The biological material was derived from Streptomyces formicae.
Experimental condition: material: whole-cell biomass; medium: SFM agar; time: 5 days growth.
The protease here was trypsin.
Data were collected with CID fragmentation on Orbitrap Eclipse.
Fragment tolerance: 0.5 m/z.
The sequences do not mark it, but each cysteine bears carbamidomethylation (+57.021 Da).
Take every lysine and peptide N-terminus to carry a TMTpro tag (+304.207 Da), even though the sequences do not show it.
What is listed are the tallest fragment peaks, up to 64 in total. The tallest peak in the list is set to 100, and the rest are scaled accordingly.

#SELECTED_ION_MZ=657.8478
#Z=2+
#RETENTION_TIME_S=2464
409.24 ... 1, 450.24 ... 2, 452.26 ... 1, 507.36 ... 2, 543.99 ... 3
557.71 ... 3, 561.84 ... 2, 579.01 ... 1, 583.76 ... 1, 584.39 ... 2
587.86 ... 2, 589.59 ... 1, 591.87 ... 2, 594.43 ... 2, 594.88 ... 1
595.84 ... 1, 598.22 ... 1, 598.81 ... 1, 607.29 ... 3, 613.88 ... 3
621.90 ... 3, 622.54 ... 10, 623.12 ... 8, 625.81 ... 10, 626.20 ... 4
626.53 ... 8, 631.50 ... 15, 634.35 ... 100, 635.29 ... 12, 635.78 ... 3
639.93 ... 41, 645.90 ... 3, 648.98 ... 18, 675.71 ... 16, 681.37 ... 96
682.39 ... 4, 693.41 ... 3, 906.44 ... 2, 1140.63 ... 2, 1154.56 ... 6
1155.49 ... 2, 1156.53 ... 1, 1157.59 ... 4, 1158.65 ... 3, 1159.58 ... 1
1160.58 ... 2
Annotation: y3 (409.24); y5 (634.35); b3 (681.37); b7 (1140.63); precursor-H2O²⁺ (648.98); y5+i (635.29); b3+i (682.39)
Rank 1: FNDPQPHR
Estimated confidence: 0.80
Lower-ranked matches: another sequence or form (0.20)